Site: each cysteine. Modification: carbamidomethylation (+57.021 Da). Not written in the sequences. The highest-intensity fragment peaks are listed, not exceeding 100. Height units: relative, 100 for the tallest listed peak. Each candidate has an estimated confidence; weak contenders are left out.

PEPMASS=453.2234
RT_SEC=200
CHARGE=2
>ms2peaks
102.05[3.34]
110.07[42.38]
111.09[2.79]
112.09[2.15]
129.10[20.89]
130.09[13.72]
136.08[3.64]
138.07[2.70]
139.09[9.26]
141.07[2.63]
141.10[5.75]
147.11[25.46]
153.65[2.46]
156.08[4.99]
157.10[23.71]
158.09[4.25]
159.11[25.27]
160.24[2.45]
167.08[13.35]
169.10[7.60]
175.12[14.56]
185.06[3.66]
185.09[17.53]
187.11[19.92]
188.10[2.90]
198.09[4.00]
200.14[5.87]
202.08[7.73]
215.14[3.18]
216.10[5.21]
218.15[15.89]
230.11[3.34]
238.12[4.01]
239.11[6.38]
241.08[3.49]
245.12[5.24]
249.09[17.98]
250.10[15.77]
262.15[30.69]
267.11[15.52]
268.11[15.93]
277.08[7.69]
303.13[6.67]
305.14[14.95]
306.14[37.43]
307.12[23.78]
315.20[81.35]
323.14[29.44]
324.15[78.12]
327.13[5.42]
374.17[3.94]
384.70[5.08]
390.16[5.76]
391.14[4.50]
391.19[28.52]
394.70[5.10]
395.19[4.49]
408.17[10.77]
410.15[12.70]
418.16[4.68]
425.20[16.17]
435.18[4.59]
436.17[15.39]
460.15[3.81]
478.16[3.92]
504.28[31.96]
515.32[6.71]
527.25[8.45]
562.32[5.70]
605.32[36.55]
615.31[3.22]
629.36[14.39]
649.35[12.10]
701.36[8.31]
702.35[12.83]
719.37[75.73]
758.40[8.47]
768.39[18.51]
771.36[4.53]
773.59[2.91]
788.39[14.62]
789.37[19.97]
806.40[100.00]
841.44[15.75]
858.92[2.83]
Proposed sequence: M(+15.99)ENSLPAK [almost certain]
PTMs: oxidation on M1
Monoisotopic mass: 904.4324 Da
Precursor mass error: -0.2 ppm
Matched intensity: 18%
Bond coverage: 7 of 7
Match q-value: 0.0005
Explained peaks: y1 +K 147.11, y2 +A 218.15, y3 +P 315.20, y5 +SL 515.32, y6 +N 629.36, y7 +E 758.40, b2 +M(+15.99)E 277.08, b4 +NS 478.16, y1-H2O 129.10, y1-NH3 130.09, y2-H2O 200.14, b3-CH4SO 327.13, b4-H2O 460.15, b5-CH4SO 527.25, immonium E 102.05

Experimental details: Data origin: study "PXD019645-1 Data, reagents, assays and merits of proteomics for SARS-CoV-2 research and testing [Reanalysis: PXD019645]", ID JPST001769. Protein cleavage by trypsin. Recorded on Orbitrap Fusion Lumos.